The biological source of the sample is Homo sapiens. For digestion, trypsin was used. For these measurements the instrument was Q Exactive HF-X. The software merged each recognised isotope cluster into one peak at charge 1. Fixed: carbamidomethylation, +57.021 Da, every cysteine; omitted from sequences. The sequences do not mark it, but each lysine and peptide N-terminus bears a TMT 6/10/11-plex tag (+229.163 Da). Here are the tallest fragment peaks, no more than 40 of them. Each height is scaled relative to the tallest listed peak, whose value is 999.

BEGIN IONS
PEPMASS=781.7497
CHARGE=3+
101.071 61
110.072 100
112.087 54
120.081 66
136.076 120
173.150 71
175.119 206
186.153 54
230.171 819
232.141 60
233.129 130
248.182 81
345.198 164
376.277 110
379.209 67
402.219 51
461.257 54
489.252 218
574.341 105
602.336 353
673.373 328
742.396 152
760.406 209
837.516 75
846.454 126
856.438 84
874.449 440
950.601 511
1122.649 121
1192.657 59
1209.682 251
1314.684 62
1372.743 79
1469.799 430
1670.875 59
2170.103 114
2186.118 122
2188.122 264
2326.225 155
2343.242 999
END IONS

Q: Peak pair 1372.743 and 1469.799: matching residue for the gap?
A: Observed difference: 97.056. Matching residue: proline (P). Residue mass: 97.053.

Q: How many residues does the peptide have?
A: Its length is 18 residues.

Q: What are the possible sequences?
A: DGSLASNPYSGDLTKFGR
ID confidence: high
Other possibilities: none found

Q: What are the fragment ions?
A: {"y1": 175.12, "y2": 232.14, "y3": 379.21, "y5": 837.52, "y6": 950.60, "y8": 1122.65, "y9": 1209.68, "y10": 1372.74, "y11": 1469.80, "y13": 1670.88, "b1": 345.20, "b2": 402.22, "b3": 489.25, "b4": 602.34, "b5": 673.37, "b6": 760.41, "b7": 874.45, "y9-NH3": 1192.66, "b6-H2O": 742.40, "b7-H2O": 856.44, "a3": 461.26, "a4": 574.34, "a7": 846.45, "precursor": 2343.24, "R-NH3 immonium": 112.09, "F immonium": 120.08, "Y immonium": 136.08, "whole tag": 230.17}

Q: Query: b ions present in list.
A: b1, b2, b3, b4, b5, b6 and b7.

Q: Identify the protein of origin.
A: Ubiquitin-associated protein 2-like (UBAP2L, Q14157), residues 850 to 867.

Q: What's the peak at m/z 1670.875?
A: At m/z 1670.875 the ion is y13, which denotes the last 13 residues (SNPYSGDLTKFGR), charge 1+.

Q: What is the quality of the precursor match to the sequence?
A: Error 0.0 ppm vs. calculated m/z 781.7497.